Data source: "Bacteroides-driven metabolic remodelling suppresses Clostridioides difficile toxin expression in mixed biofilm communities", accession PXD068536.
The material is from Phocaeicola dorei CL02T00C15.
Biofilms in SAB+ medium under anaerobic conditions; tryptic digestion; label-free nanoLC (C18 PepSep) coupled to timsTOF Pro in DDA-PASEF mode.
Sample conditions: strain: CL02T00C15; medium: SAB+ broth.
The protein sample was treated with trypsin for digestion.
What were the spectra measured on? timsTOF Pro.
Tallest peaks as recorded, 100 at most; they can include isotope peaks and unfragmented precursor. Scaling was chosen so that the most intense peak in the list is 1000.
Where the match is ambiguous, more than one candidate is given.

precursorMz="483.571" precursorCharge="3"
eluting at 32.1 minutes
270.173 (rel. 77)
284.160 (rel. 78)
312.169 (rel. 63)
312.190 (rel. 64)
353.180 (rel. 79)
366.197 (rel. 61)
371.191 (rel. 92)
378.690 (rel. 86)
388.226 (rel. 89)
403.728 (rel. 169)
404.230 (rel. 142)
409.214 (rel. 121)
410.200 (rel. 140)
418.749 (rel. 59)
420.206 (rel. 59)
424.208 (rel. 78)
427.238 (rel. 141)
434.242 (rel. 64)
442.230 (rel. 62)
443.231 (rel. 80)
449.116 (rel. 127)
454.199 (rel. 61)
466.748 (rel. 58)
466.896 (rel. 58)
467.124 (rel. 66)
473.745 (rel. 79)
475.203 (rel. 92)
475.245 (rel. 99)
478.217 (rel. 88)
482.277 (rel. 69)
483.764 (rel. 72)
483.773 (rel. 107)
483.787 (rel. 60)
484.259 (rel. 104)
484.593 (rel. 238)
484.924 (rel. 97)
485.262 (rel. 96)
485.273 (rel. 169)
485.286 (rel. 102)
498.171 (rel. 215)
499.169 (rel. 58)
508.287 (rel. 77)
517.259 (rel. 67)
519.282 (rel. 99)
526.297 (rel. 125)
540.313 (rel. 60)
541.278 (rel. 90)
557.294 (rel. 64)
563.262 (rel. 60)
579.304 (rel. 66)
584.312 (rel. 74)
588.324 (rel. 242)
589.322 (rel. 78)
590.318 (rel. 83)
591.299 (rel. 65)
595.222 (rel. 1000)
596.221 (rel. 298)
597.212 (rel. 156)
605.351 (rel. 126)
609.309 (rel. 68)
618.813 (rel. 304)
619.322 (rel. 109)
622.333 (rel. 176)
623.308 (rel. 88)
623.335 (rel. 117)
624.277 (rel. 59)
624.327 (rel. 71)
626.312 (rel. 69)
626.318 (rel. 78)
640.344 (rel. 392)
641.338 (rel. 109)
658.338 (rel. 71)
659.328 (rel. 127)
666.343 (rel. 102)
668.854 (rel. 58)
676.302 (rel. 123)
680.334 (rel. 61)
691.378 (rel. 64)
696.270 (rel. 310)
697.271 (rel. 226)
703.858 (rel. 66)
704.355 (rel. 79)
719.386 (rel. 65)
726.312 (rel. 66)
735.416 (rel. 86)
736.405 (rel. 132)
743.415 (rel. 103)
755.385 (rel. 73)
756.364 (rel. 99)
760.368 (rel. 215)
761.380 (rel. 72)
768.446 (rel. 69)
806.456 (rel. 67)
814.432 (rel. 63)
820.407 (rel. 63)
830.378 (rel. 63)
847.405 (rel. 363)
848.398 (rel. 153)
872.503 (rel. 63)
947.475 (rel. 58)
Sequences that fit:
- SQSLSVSGDLYHR	high, 90%
Modified residues: none; Elemental formula: C61H97N19O22; Matched intensity: 12%; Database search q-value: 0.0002; Neutral mass: 1447.691 Da; Order not fixed by the main ion series: S1-L4, G8-D9, Y11-R13
Labelled peaks: y7++ at 424.208 | y8++ at 473.745 | y3+ at 475.245 | y9++ at 517.259 | b6-H2O+ at 584.312 | y4+ at 588.324 | y4+ isotope at 589.322 | y6+ at 760.368 | y7-NH3+ at 830.378 | y7+ at 847.405